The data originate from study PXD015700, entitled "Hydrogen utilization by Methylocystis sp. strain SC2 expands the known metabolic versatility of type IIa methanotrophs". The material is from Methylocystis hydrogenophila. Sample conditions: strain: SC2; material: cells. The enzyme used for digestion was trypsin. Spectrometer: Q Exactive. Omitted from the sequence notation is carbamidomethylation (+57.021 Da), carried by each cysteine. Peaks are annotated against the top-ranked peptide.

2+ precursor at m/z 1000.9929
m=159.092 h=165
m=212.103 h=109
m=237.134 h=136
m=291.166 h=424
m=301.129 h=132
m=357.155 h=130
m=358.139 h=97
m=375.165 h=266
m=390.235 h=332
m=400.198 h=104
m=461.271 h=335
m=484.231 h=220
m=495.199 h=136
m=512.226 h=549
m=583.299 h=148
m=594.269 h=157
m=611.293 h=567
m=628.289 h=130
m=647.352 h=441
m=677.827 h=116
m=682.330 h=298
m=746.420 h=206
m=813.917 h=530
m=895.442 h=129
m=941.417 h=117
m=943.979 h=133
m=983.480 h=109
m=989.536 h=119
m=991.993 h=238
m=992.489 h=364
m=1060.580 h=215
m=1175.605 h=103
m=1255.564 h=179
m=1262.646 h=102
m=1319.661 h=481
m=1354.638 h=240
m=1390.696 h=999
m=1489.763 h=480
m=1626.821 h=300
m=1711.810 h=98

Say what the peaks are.
291.166 -> y3, 390.235 -> y4, 461.271 -> y5, 647.352 -> y6, 746.420 -> y7, 989.536 -> y10, 1060.580 -> y11, 1175.605 -> y12, 1262.646 -> y13, 1319.661 -> y14, 1390.696 -> y15, 1489.763 -> y16, 1626.821 -> y17, 813.917 -> y17++, 895.442 -> y18++, 943.979 -> y19++, 212.103 -> b2, 375.165 -> b3, 512.226 -> b4, 611.293 -> b5, 682.330 -> b6, 941.417 -> b9, 1255.564 -> b13, 628.289 -> b13++, 1354.638 -> b14, 677.827 -> b14++, 357.155 -> b3-H2O, 358.139 -> b3-NH3, 495.199 -> b4-NH3, 594.269 -> b5-NH3, 484.231 -> a4, 583.299 -> a5, 991.993 -> prec-H2O++, 992.489 -> prec-NH3++, 237.134 -> int. HV, 301.129 -> int. YH, 400.198 -> int. YHV, 159.092 -> immonium W

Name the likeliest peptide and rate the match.
NPYHVAGSDASGVVWAVGSK [0.99]

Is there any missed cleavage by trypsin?
Missed sites: 0.

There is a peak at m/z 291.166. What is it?
The annotation at m/z 291.166 is y3, which stands for the last 3 residues (GSK), charge 1+.